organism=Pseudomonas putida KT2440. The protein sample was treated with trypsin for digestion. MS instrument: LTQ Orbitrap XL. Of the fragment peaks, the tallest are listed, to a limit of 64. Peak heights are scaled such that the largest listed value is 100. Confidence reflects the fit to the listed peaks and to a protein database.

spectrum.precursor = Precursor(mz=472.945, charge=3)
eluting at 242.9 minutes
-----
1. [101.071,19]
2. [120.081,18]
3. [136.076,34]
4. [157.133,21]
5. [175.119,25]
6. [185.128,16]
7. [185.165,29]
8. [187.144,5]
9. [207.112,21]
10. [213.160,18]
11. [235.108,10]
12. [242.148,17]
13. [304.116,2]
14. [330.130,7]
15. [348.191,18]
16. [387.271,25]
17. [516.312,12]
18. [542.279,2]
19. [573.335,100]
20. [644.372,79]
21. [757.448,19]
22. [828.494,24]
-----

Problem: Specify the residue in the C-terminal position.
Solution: R = arginine.

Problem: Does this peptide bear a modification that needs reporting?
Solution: Modifications to report: none.

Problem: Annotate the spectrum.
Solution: 101.071 -> a2, 136.076 -> Imm-Y, 157.133 -> internal AL-CO, 175.119 -> y1, 185.128 -> internal AL, 185.165 -> internal LV-CO, 207.112 -> internal AY-CO, 213.160 -> internal LV, 235.108 -> internal AY, 242.148 -> b3, 348.191 -> internal LAY, 387.271 -> y3, 516.312 -> y4, 573.335 -> y5, 644.372 -> y6, 757.448 -> y7, 828.494 -> y8

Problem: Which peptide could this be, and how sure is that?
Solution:
- GALAYLALAGELVR	0.99

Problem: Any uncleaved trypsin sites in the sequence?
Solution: It has none.